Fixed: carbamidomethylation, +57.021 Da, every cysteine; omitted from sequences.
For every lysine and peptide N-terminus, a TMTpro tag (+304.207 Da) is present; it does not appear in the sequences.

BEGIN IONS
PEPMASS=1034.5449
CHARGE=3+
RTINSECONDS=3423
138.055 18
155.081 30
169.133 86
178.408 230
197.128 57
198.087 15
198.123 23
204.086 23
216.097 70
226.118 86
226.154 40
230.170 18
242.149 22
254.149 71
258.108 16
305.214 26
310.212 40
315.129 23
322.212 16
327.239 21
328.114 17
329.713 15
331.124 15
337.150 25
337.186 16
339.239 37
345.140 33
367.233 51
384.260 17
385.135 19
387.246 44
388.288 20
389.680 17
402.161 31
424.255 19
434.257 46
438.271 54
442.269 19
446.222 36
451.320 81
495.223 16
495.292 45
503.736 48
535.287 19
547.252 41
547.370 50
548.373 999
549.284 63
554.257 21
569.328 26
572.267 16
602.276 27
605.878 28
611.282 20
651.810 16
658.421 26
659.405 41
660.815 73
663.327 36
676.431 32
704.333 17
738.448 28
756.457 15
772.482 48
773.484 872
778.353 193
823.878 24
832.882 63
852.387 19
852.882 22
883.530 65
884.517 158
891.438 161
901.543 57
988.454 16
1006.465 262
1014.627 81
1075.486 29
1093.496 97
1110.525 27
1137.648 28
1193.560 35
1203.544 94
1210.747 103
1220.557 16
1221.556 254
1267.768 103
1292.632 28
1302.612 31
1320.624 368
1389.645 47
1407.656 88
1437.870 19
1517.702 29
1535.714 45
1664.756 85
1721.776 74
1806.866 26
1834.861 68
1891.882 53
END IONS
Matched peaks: 155.081 (int(GP)), 169.133 (int(PV-CO)), 197.128 (int(PV)), 198.087 (int(SQ-H2O)), 198.123 (int(QP-CO)), 216.097 (int(SQ)), 226.118 (int(QP)), 242.149 (int(LQ)), 254.149 (int(GPV)), 258.108 (int(QE)), 305.214 (tag ion), 310.212 (int(PVL)), 315.129 (int(QEG)), 331.124 (int(DSQ)), 345.140 (int(SQE)), 367.233 (int(LGPV)), 387.246 (y4++), 402.161 (int(SQEG)), 434.257 (b1+), 438.271 (int(PVLQ)), 451.320 (y1+), 548.373 (y2+), 549.284 (b2+), 605.878 (y8++), 658.421 (y3-H2O+), 659.405 (y3-NH3+), 663.327 (b3+), 676.431 (y3+), 756.457 (y4-NH3+), 773.484 (y4+), 778.353 (b4+), 884.517 (y5-NH3+), 891.438 (b5+), 901.543 (y5+), 988.454 (b6-H2O+), 1006.465 (b6+), 1014.627 (y6+), 1075.486 (b7-H2O+), 1093.496 (b7+), 1193.560 (a8+), 1203.544 (b8-H2O+), 1210.747 (y8+), 1221.556 (b8+), 1267.768 (y9+), 1292.632 (a9+), 1302.612 (b9-H2O+), 1320.624 (b9+), 1389.645 (b10-H2O+), 1407.656 (b10+), 1437.870 (y11+), 1517.702 (b11-H2O+), 1535.714 (b11+), 1664.756 (b12+), 1721.776 (b13+), 1806.866 (a14+), 1834.861 (b14+), 1891.882 (b15+)
Proposed sequence: EDNDLDSQVSQEGLGPVLQPQPK (confident, 99%)
Modified residues: only the fixed ones
Error: -1.4 ppm
Share of listed intensity explained: 80%
Backbone bonds with an ion: 21 of 22
Source protein: HCLS1-associated protein X-1 (HAX1, O00165)
Order taken from the database: P16-V17

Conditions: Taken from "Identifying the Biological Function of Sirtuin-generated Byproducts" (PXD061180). The specimen is from Homo sapiens. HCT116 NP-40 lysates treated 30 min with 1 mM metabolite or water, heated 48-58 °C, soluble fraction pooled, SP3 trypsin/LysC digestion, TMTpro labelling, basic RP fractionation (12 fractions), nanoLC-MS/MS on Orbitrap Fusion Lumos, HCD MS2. Sample conditions: strain: HCT116; material: cell lysate; extract: soluble fraction after 48-58 °C heat gradient; multiplexed treatments: water control, O-acetyl-ADP-ribose, ADP-ribose, nicotinamide, NAD, AMP (1 mM each). Digestion enzyme: trypsin. Instrument = Orbitrap Fusion Lumos; fragmentation = HCD.